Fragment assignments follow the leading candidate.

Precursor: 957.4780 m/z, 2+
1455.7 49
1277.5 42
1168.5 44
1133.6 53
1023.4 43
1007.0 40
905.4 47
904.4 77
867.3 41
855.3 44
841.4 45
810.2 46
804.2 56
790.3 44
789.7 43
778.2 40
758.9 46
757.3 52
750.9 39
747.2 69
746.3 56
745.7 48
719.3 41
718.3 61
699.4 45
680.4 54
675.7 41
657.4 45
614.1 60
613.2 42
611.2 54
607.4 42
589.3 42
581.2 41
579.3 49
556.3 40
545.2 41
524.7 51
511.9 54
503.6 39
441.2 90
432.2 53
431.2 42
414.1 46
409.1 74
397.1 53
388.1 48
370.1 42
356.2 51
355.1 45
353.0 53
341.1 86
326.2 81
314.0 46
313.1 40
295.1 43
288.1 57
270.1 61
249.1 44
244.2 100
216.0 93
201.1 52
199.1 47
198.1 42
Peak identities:
ion	m/z
y2	244.2
y5	589.3
y13	1455.7
b2	216.0
b4	388.1
b4-18	370.1
b5-18	441.2
y6 or b8	718.3
Peptide: NTATAMGAFFAIETIMPK - 0.90
Mods: none | Mass error: -0.7 ppm | Backbone bonds with an ion: 5 of 17 | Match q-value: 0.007 | Species: Trichodesmium erythraeum

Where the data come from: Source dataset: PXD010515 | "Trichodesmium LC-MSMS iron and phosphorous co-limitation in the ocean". This sample is of Trichodesmium erythraeum IMS101 origin. Recorded for this sample: strain: IMS101. The proteins were cleaved with trypsin. The instrument was Orbitrap Fusion. Fragment masses are of low resolution, good to about 0.5 m/z.